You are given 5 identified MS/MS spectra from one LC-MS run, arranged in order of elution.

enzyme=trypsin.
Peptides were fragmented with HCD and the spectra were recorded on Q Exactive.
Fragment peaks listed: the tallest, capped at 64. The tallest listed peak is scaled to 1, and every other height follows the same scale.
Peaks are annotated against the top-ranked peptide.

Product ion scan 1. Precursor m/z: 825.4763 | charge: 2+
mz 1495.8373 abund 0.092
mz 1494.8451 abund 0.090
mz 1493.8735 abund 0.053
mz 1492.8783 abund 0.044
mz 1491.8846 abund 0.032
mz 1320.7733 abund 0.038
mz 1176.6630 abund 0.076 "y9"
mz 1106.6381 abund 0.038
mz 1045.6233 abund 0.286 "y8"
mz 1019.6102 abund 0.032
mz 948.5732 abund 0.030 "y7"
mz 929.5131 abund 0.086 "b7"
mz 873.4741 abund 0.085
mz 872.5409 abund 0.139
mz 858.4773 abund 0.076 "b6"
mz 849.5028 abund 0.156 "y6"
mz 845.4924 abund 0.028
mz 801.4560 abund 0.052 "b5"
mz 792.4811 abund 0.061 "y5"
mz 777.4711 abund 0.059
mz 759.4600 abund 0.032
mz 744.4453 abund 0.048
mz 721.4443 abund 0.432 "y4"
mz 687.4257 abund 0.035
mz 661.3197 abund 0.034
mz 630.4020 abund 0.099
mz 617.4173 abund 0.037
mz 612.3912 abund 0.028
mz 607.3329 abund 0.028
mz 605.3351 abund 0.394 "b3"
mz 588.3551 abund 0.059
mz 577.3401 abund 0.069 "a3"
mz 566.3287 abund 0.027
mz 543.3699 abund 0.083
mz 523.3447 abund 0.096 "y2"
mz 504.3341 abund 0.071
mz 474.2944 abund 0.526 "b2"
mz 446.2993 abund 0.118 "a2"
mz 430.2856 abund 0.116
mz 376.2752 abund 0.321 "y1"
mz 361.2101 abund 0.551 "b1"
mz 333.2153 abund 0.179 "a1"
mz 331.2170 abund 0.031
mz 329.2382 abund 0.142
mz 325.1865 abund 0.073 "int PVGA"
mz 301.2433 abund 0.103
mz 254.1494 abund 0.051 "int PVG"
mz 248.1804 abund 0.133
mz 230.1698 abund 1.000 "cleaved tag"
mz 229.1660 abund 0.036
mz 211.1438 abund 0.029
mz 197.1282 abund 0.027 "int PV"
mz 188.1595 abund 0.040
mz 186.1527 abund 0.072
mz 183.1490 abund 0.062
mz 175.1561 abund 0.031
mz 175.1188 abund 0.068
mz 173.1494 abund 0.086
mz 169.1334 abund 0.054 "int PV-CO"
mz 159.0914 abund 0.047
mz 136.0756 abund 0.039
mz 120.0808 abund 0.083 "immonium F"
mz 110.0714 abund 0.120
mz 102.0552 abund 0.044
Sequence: (+229.16)-MIMPVGAPTFK(+229.16)
Estimated confidence: 99%
PTMs: a TMT 6/10/11-plex tag on the N-terminus and a TMT 6/10/11-plex tag on K11
Peptide ends: one end was not made by the enzyme

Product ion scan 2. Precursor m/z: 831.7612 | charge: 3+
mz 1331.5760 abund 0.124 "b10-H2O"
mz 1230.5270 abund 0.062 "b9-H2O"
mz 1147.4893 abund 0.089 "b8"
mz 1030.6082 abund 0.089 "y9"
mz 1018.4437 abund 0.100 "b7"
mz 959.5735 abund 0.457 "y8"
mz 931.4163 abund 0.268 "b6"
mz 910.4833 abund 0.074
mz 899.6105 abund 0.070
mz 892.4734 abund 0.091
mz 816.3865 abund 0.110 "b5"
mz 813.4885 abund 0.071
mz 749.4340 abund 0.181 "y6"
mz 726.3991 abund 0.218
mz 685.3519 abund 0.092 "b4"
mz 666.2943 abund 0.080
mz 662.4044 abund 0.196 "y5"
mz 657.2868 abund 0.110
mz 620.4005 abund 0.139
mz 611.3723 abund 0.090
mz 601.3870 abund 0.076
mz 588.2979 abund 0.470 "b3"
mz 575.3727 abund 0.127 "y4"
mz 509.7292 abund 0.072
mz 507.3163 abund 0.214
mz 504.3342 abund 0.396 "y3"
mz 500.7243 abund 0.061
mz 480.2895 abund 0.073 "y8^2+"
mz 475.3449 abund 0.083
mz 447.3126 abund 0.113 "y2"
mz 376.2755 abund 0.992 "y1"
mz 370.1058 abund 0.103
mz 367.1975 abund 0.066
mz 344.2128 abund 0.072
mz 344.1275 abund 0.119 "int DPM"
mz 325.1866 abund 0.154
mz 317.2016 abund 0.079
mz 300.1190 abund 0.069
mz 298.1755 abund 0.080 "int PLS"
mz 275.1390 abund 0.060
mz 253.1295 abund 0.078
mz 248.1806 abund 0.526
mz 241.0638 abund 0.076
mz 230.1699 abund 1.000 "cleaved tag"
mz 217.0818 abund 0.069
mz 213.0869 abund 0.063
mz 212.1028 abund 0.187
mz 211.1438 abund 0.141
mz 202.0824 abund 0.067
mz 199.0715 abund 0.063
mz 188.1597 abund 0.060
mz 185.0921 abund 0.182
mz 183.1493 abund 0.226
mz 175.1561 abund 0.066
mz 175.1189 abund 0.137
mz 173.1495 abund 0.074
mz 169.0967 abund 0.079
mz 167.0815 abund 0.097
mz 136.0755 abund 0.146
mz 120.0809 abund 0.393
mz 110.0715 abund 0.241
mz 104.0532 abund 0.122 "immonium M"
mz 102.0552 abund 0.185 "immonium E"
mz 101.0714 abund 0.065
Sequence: (+229.16)-WGDPMDSETTLAPLSSAGAK(+229.16) with an M+1 precursor
Estimated confidence: 99%
PTMs: a TMT 6/10/11-plex tag on the N-terminus and a TMT 6/10/11-plex tag on K20

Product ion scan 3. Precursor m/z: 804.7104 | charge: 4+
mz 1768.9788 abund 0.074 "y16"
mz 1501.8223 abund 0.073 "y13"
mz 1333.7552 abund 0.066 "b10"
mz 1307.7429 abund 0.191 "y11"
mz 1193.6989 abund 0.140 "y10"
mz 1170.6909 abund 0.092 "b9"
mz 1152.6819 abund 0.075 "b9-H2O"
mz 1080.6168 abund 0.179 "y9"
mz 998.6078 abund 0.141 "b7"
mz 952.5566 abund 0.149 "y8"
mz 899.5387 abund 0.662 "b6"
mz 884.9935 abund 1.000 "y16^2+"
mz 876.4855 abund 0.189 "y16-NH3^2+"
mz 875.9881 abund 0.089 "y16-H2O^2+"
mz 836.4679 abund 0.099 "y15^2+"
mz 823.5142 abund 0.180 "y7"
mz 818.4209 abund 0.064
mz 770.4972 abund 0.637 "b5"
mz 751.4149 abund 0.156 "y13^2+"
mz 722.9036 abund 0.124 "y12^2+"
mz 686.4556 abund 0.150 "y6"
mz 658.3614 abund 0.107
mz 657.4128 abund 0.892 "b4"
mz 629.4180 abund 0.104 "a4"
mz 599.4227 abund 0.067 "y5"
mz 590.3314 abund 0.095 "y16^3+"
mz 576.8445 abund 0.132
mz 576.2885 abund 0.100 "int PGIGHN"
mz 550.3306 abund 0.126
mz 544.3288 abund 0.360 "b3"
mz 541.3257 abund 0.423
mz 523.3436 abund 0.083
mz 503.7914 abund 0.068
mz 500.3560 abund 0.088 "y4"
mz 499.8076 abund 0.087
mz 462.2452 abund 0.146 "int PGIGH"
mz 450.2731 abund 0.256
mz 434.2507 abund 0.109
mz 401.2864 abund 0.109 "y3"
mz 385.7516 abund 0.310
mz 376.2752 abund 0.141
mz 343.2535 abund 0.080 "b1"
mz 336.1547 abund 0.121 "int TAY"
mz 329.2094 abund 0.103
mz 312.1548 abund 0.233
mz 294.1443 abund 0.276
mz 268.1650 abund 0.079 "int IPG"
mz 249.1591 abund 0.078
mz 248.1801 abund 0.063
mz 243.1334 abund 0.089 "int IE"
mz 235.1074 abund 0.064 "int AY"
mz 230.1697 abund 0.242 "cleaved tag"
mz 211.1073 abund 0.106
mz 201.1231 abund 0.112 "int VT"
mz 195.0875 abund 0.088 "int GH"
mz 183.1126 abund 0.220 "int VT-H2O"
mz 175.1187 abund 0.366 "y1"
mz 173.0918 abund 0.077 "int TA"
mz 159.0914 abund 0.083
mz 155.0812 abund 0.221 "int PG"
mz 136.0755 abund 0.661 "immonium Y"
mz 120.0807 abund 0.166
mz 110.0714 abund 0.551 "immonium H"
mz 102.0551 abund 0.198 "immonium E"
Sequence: (+229.16)-LSNLIEVTAYIPGIGHNLQEHSVVLIR with an M+1 precursor
Estimated confidence: 99%
PTMs: a TMT 6/10/11-plex tag on the N-terminus

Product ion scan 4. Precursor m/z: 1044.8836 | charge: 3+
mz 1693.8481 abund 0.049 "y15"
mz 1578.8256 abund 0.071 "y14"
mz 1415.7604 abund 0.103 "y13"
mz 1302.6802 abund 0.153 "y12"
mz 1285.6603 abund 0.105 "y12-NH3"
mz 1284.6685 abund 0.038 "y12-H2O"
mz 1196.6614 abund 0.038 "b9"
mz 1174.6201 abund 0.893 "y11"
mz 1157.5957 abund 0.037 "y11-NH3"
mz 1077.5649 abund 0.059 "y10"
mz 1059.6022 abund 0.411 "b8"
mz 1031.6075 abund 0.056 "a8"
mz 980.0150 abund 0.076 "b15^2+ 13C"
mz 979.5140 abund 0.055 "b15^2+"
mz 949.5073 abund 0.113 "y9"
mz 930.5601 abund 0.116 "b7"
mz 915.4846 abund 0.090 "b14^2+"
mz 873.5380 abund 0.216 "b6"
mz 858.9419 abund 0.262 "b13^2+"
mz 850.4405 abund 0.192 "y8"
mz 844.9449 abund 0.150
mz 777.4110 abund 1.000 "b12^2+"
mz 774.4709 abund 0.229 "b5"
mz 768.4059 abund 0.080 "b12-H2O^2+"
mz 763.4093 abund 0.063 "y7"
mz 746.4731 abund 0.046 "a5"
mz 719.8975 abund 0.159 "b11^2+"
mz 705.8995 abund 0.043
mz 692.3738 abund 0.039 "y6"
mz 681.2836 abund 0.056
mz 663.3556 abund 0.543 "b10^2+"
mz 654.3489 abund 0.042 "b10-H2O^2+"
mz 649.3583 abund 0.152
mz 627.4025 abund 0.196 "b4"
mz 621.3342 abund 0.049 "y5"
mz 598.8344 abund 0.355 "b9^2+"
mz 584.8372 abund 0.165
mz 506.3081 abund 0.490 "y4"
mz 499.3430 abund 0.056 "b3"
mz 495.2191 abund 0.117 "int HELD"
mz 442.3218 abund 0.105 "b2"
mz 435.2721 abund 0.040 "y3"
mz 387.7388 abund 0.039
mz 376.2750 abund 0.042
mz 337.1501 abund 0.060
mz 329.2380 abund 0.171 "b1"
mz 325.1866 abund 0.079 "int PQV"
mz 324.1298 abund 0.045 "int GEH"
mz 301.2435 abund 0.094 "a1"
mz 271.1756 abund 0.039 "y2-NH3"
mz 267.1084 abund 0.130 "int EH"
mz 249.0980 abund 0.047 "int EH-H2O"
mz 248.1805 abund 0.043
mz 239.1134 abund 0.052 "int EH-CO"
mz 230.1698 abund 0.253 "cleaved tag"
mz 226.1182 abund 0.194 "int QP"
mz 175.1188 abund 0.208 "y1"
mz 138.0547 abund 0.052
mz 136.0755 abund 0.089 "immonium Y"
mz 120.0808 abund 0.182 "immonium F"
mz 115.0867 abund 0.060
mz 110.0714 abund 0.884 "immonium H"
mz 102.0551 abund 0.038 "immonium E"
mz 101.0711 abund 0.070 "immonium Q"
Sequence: (+229.16)-VLGQFVGEHELDYLQPQVSAADAFLR with an M+1 precursor
Estimated confidence: 99%
PTMs: a TMT 6/10/11-plex tag on the N-terminus

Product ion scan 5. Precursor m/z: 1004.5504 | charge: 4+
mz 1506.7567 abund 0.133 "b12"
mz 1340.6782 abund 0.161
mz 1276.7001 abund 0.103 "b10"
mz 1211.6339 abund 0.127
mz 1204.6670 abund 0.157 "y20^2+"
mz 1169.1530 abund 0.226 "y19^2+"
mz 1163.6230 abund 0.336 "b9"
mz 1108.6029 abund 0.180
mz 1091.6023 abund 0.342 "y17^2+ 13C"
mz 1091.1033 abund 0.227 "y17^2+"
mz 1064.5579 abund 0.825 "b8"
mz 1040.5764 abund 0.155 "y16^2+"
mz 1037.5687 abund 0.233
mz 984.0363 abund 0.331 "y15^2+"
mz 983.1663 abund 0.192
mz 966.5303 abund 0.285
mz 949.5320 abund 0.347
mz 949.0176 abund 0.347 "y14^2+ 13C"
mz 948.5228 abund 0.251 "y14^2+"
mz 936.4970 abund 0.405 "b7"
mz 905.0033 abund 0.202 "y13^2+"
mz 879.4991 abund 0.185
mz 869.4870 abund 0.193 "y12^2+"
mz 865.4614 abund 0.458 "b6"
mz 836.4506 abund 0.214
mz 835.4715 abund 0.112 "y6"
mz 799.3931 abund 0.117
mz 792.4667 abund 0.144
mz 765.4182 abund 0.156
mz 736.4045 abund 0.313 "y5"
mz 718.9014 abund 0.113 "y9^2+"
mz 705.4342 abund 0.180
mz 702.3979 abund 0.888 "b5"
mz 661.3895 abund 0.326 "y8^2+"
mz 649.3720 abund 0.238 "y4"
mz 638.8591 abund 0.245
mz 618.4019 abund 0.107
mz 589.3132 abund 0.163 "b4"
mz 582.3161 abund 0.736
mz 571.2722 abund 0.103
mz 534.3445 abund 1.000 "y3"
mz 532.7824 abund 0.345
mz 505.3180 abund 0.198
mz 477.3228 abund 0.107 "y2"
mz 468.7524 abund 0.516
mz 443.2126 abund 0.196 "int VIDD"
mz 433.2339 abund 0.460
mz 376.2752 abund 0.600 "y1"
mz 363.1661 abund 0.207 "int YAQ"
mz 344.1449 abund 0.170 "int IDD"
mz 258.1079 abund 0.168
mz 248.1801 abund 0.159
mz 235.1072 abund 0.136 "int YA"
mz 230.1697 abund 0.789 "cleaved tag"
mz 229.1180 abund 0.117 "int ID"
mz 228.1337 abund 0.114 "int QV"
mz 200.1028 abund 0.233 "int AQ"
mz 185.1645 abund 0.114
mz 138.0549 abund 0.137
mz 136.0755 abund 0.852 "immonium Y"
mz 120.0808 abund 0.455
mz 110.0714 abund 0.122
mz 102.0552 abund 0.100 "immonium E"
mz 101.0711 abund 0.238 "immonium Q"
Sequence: (+229.16)-SNTGIYAQVIDDVAGVTLASASTLDK(+229.16)EVSN(+0.98)GTK(+229.16) with an M+2 precursor
Estimated confidence: 90%
PTMs: a TMT 6/10/11-plex tag on the N-terminus, a TMT 6/10/11-plex tag on K26, deamidation on N30 and a TMT 6/10/11-plex tag on K33